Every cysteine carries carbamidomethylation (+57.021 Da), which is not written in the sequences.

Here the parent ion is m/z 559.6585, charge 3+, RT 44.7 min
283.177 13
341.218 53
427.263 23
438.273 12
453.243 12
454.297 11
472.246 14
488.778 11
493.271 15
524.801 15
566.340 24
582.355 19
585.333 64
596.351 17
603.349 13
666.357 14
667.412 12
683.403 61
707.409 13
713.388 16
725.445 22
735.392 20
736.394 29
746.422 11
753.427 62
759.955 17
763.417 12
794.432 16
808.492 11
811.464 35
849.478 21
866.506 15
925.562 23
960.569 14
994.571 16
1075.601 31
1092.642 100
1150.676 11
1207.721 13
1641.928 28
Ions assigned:
y10: 1092.642
b6: 585.333
b8: 753.427
y6: 683.403
y3: 341.218
y7: 811.464
y10-NH3: 1075.601
b8-NH3: 736.394
int. ANKL: 427.263
b9-NH3: 849.478
y5: 582.355
y14 2+: 759.955
y7-NH3: 794.432
b10: 994.571
b9: 866.506
b5: 472.246
y12 2+: 667.412
y4: 454.297
b10-H2O 2+: 488.778
Best match: SAANKLPALQTQLPPK
Confidence: very strong
Competing matches: none
Mods: none | Cleavages seen: 10 of 15 | Neutral mass: 1675.954 Da

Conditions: The digest was prepared with trypsin. The instrument in this experiment was timsTOF Pro.